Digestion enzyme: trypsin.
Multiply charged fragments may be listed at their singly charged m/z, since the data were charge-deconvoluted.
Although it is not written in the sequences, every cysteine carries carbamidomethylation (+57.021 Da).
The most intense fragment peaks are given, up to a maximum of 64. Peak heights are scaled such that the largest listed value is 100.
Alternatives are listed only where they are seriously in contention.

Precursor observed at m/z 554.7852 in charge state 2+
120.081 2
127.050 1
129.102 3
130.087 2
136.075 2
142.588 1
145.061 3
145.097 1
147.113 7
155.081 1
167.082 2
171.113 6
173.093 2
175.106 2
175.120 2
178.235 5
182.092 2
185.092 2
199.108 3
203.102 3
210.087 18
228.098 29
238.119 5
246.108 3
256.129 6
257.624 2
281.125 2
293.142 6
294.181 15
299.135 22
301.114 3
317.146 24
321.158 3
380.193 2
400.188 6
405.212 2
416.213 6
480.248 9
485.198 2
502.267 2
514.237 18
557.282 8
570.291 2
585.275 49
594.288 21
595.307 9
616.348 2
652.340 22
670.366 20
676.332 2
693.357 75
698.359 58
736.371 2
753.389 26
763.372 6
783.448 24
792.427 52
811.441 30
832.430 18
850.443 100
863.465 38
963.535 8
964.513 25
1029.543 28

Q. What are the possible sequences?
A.
#1 [Carbamyl]-TTAVVNGEFK	fairly confident

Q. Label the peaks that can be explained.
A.
  120.081 imm(F)
  129.102 y1-H2O+
  130.087 y1-NH3+
  145.061 b1+
  147.113 y1+
  228.098 b2-H2O+
  246.108 b2+
  294.181 y2+
  299.135 b3-H2O+
  301.114 internal NGE
  317.146 b3+
  405.212 y3-H2O+
  416.213 b4+
  480.248 y4+
  594.288 y5+
  676.332 y6-NH3+
  693.357 y6+
  792.427 y7+
  863.465 y8+
  964.513 y9+

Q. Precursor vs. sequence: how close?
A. The calculated m/z is 554.7853, so the error is -0.2 ppm.

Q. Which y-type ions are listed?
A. y1, y2, y4, y5, y6, y7, y8 and y9.